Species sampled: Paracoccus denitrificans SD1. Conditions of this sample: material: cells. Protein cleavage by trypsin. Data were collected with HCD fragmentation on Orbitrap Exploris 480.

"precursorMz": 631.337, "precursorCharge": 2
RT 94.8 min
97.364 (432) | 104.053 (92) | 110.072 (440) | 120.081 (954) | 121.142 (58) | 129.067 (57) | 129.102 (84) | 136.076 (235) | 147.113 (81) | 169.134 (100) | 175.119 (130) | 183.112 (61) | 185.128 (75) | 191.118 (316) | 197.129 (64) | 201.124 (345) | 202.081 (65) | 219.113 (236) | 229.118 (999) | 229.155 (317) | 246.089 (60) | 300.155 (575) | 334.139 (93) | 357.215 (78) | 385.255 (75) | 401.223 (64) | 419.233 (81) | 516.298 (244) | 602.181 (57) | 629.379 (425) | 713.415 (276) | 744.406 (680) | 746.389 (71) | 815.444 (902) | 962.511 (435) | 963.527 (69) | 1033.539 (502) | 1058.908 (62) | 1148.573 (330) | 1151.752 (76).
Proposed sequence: LDAFADLMRPL (90%)
PTMs: none | Explained intensity: 73% | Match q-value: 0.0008 | Measured neutral mass: 1260.659 Da | Order not fixed by the main ion series: P10-L11
Peak labels: imm. M = 104.053 | imm. F = 120.081 | int(AF-CO) = 191.118 | a2 = 201.124 | int(AF) = 219.113 | b2 = 229.118 | y2 = 229.155 | b3 = 300.155 | int(DAF) = 334.139 | y3 = 385.255 | y4 = 516.298 | y5 = 629.379 | y6 = 744.406 | y7 = 815.444 | y8 = 962.511 | y9 = 1033.539 | y10 = 1148.573